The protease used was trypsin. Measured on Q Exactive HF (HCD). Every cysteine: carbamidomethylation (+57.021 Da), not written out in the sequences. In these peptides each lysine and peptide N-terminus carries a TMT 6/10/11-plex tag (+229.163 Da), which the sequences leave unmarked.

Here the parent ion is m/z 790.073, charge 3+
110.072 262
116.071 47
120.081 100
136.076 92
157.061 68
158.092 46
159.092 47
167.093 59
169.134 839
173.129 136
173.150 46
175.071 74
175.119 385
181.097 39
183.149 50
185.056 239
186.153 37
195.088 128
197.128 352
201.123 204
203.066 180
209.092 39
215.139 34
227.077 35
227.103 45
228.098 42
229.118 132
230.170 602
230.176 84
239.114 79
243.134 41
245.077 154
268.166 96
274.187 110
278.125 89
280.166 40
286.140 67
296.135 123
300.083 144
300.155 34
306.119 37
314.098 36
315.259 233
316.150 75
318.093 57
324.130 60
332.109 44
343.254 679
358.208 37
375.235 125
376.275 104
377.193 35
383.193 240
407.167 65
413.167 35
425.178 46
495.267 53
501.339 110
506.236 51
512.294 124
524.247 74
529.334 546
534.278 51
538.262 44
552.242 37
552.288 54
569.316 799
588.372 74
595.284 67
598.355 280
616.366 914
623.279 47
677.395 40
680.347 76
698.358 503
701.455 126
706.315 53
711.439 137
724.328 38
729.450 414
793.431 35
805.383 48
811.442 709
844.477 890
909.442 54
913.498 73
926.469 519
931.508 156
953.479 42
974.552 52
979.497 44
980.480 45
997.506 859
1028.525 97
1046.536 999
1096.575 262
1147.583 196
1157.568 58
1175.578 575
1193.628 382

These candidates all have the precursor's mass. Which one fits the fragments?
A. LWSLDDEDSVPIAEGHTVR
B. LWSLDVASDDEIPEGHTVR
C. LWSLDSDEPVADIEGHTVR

(C)

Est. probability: 0.99
Assigned peaks: immonium H at 110.072; y_1-NH3 at 158.092; immonium W at 159.092; int GH-CO at 167.093; int PV-CO at 169.134; int SL-CO at 173.129; int DS-CO at 175.071; y_1 at 175.119; int DS-H2O at 185.056; int GH at 195.088; int PV at 197.128; int SL at 201.123; int DS at 203.066; int EP-H2O at 209.092; int IE-CO at 215.139; int EP at 227.103; int LD at 229.118; cleaved tag at 230.170; int HT at 239.114; int IE at 243.134; int DE at 245.077; int PVA at 268.166; y_2 at 274.187; int GHT-H2O at 278.125; int VAD at 286.140; int GHT at 296.135; int DSD-H2O at 300.083; int ADI at 300.155; int EGH-H2O at 306.119; int SDE-H2O at 314.098; a_1 at 315.259; int SLD at 316.150; int DSD at 318.093; int EGH at 324.130; int SDE at 332.109; b_1 at 343.254; y_3-NH3 at 358.208; y_3 at 375.235; int PVAD at 383.193; int EGHT at 425.178; y_4-NH3 at 495.267; a_2 at 501.339; y_4 at 512.294; b_2 at 529.334; y_5-NH3 at 552.288; y_5 at 569.316; a_3 at 588.372; b_3-H2O at 598.355; b_3 at 616.366; y_6-H2O at 680.347; y_6 at 698.358; a_4 at 701.455; b_4-H2O at 711.439; b_4 at 729.450; y_7-H2O at 793.431; y_7 at 811.442; b_5 at 844.477; y_8-NH3 at 909.442; b_6-H2O at 913.498; y_8 at 926.469; b_6 at 931.508; y_9-H2O at 979.497; y_9-NH3 at 980.480; y_9 at 997.506; b_7-H2O at 1028.525; b_7 at 1046.536; y_10 at 1096.575; a_8 at 1147.583; b_8-H2O at 1157.568; b_8 at 1175.578; y_11 at 1193.628